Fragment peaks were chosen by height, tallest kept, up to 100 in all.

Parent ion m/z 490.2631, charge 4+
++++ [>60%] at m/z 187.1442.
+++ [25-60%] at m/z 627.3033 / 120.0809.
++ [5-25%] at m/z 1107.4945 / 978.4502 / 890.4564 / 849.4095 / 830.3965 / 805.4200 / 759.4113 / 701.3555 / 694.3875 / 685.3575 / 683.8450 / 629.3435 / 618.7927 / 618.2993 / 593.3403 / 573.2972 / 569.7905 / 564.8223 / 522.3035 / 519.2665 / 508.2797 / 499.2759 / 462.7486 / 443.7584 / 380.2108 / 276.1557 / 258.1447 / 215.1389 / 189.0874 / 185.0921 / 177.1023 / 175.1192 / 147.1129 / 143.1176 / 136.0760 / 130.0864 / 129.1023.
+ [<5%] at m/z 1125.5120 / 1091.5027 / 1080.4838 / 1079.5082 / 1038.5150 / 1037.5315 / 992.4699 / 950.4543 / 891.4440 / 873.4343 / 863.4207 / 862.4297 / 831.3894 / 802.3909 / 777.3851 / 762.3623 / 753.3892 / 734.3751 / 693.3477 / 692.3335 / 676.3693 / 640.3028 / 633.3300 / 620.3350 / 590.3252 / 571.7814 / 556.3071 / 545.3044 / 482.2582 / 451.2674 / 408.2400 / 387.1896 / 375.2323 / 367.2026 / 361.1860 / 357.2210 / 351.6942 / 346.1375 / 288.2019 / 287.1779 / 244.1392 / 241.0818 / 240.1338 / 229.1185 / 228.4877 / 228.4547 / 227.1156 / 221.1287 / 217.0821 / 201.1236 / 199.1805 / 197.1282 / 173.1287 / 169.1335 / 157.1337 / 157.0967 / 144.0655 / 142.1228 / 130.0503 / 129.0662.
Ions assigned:
| m/z | ion |
|---|---|
| 175.1192 | y1 |
| 227.1156 | b2-17 |
| 244.1392 | b2 |
| 287.1779 | y4^2+ |
| 351.6942 | y5^2+ |
| 357.2210 | b3 |
| 408.2400 | y6^2+ |
| 443.7584 | y7^2+ |
| 499.2759 | y8-18^2+ |
| 508.2797 | y8^2+ |
| 545.3044 | a5 |
| 556.3071 | y9-17^2+ |
| 564.8223 | y9^2+ |
| 573.2972 | b5 |
| 620.3350 | y10-18^2+ |
| 629.3435 | y10^2+ |
| 685.3575 | y5-17 |
| 693.3477 | b12^2+ |
| 701.3555 | b6 |
| 830.3965 | b7 |
ID: SRLSEQELEALELRER
Assignment confidence: 0.99
Competing matches: n/a
Modifications: none | Formula: C81H140N26O30 | Precursor mass error: +0.2 ppm | Share of listed intensity explained: 17% | Protein: RNA-binding protein 5 (RBM5, P52756) | Position in protein: 682-697 | Organism: Homo sapiens

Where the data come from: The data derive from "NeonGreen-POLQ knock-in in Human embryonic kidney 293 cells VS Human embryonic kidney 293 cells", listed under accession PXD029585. Origin (species): Homo sapiens. Conditions of this sample: strain: HEK-293T; material: nuclear extract; extract: mNeonGreen-Trap immunoprecipitation. Protease for the digest: trypsin. Note that the data were acquired on Orbitrap Exploris 480 with HCD fragmentation.